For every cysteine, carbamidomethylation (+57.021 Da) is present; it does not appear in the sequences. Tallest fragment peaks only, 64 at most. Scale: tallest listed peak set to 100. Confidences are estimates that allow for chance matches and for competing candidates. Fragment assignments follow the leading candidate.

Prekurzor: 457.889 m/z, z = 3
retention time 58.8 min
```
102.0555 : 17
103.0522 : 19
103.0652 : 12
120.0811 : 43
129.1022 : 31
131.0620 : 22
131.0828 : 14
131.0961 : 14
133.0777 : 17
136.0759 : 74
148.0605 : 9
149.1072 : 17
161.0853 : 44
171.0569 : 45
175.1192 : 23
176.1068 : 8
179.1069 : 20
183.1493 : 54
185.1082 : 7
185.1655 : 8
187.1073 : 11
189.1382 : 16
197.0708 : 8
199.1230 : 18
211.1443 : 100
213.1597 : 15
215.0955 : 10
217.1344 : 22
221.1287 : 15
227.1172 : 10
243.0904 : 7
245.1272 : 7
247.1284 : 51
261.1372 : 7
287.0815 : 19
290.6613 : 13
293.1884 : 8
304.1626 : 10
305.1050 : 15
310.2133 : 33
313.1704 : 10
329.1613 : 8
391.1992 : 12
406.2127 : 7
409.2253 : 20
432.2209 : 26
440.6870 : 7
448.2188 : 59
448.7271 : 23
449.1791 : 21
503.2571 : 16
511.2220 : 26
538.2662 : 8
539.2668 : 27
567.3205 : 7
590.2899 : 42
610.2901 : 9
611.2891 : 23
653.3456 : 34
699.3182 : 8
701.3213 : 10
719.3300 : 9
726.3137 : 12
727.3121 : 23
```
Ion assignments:
175.1192  y1 +R
304.1626  y2 +E
432.2209  y3 +Q
503.2571  y4 +A
590.2899  y5 +S
719.3300  y6 +E
391.1992  b3 +FKD
701.3213  y6-H2O
102.0555  imm(E)
120.0811  imm(F)
136.0759  imm(Y)
Leading candidate: FKDVYESAQER [firm]
PTMs: none
Chemical formula: C60H90N16O21
Monoisotopic mass: 1370.6466 Da
Bond coverage: 7 of 10
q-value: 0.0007
Organism: Physcomitrium patens
Precursor neutral mass: 1370.645 Da

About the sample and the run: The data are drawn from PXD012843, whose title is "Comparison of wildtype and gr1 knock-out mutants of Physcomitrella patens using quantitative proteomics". Sample from Physcomitrium patens. Sample details: material: protonema; treatment: high light; time: 1 h; mixed genotypes: wild type background (plastid roGFP2 sensor line) and gr1 knockout. The protease here was trypsin. Fragmentation: HCD; instrument: Q Exactive.